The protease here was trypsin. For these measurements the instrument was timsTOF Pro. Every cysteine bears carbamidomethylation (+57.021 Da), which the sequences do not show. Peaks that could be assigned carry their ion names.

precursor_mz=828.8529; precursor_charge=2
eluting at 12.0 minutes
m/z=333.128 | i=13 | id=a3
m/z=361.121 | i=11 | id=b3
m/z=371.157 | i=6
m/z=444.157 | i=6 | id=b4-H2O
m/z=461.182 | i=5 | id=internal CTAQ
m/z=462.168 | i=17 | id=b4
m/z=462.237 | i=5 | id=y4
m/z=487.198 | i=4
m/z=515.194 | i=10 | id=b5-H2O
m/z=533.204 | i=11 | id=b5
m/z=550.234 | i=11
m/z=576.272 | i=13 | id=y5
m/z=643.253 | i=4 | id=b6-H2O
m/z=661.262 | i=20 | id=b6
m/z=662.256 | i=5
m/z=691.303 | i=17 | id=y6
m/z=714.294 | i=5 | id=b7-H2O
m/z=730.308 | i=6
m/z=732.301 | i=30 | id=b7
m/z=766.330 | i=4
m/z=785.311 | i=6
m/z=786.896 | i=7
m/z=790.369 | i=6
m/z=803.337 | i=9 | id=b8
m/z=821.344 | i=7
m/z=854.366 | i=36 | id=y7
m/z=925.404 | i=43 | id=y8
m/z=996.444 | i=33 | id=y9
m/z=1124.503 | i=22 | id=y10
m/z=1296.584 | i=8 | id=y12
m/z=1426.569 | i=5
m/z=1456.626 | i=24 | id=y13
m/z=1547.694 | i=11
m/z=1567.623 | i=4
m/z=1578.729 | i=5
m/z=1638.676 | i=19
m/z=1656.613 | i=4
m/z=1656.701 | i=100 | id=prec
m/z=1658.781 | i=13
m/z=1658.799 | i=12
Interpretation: AECTAQAAYDNTEGR
How sure: 99%
Calculated monoisotopic mass: 1655.6846 Da; Mass error: +4.0 ppm; Share of listed intensity explained: 76%; Cleavages seen: 10 of 14; Residues whose order the peaks leave open: A1-E2, T12-R15